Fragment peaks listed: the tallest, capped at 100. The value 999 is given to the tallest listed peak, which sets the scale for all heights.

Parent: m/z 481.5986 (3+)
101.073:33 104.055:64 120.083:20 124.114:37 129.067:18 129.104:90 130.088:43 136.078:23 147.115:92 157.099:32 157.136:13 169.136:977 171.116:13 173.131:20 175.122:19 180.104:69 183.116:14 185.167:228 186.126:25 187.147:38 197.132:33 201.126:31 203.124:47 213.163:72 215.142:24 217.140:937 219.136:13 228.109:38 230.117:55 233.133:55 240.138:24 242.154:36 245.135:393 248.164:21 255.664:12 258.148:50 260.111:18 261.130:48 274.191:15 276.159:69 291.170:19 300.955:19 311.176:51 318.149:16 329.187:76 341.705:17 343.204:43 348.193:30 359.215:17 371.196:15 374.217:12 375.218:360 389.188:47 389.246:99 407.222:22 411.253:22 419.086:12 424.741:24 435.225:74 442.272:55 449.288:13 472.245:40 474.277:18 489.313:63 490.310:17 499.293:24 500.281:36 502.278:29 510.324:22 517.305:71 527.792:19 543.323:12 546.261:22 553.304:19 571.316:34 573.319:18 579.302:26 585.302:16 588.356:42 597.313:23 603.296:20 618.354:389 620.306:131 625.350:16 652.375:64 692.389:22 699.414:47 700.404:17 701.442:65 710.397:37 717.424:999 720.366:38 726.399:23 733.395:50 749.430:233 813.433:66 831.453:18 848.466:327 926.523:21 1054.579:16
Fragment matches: 147.115 (y1 +K), 291.170 (y3 +SG), 348.193 (y4 +G), 435.225 (y5 +S), 620.306 (y7 +GQ), 733.395 (y8 +L), 186.126 (b2 +GK), 597.313 (b5 +FYT), 710.397 (b6 +I), 129.104 (y1-H2O), 130.088 (y1-NH3), 546.261 (y6-NH3), 579.302 (b5-H2O), 692.389 (b6-H2O), 101.073 (imm(Q)), 120.083 (imm(F)), 136.078 (imm(Y))
Call: GKFYTILGQSGSGK (confidence 0.90)
Chemical formula: C65H103N17O20; Calculated mass: 1441.7565 Da; Mass error: +12.1 ppm; Share of listed intensity explained: 9%; Cleavages seen: 8 of 13; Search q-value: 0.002; Source protein: ABC transporter ATP-binding protein (yclH, A0A1D2LP82); Neutral mass: 1441.774 Da; Order not fixed by the main ion series: G1-K2, F3-T5, G8-Q9, S12-G13
Looks chimeric with: VGTMGALSTDVHVR (3+, m/z 481.59): 157.099 (b2), 175.122 (y1), 258.148 (b3), 274.191 (y2), 389.188 (b4), 411.253 (y3), 510.324 (y4), 625.350 (y5), 726.399 (y6), 813.433 (y7), 926.523 (y8), 1054.579 (y10)

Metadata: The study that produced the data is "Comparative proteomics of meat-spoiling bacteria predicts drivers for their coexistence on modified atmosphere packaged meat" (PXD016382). Sample details: material: bacterial cells; medium: meat simulation medium; time: exponential growth phase. Protease for the digest: trypsin. The spectra come from Q Exactive HF-X, and fragmentation was by HCD.